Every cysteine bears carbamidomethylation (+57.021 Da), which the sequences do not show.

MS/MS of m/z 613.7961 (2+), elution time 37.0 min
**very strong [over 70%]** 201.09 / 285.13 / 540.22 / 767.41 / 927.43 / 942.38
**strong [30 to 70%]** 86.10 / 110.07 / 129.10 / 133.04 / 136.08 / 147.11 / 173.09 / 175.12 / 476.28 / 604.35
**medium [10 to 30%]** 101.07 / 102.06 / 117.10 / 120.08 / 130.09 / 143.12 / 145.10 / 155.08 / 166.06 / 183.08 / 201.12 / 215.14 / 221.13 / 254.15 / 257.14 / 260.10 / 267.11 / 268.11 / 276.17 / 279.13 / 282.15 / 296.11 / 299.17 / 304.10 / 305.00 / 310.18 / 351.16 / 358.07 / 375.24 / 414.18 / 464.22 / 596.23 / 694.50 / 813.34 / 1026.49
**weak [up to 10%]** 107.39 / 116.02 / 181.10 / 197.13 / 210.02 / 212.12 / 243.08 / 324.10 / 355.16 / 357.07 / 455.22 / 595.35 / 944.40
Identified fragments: 101.07 is imm(Q); 102.06 is a1; 133.04 is imm(C(cam)); 136.08 is imm(Y); 173.09 is a2; 175.12 is y1; 183.08 is b2-H2O; 201.09 is b2; 276.17 is y2; 282.15 is b3-H2O; 375.24 is y3; 455.22 is y7-H2O²⁺; 464.22 is y7²⁺; 476.28 is y4; 604.35 is y5; 767.41 is y6; 927.43 is y7
Peptide candidates:
1. EAVCYQTVTR | 0.99
Modified residues: only the fixed ones
Chemical formula: C51H83N15O18S
Calculated monoisotopic mass: 1225.5761 Da
Error: +1.2 ppm
Explained intensity: 39%
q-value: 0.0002
Order not shown by the fragments: E1-A2

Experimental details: Proteolysis: trypsin. Precursors were fragmented using HCD; instrument: Q Exactive HF-X.